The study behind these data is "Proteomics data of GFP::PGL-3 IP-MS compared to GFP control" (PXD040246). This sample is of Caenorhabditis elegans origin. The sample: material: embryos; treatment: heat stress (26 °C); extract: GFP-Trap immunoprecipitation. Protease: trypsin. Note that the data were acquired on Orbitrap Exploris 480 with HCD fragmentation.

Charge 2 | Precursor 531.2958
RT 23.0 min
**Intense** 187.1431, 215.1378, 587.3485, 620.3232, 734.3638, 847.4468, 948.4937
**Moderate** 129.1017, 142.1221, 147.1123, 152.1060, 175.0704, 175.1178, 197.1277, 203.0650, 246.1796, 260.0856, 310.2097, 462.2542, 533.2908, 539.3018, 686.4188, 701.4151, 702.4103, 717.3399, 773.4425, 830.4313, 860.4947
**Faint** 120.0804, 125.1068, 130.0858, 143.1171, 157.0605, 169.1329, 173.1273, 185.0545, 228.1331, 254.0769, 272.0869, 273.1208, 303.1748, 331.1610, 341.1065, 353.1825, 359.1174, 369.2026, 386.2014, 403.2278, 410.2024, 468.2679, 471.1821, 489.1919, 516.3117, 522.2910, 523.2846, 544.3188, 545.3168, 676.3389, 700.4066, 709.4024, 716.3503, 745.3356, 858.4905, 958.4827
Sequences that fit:
- LTINSASEVK - 99%
Modified residues: none | Formula: C45H80N12O17 | Matched intensity: 58% | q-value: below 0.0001 | From protein: Rab3 GTPase-activating protein catalytic subunit (rbg-1, Q93538) | Residues: 361-370 | Protein's organism: Caenorhabditis elegans | Residues the ladder does not order: S7-E8
Peak assignments:
129.10,y1-H2O
130.09,y1-NH3
147.11,y1
187.14,a2
197.13,b2-H2O
215.14,b2
228.13,int(IN)
246.18,y2
310.21,b3-H2O
386.20,int(INSA)
462.25,y4
522.29,prec-H2O^2
533.29,y5
620.32,y6
716.35,y7-H2O
717.34,y7-NH3
734.36,y7
847.45,y8
948.49,y9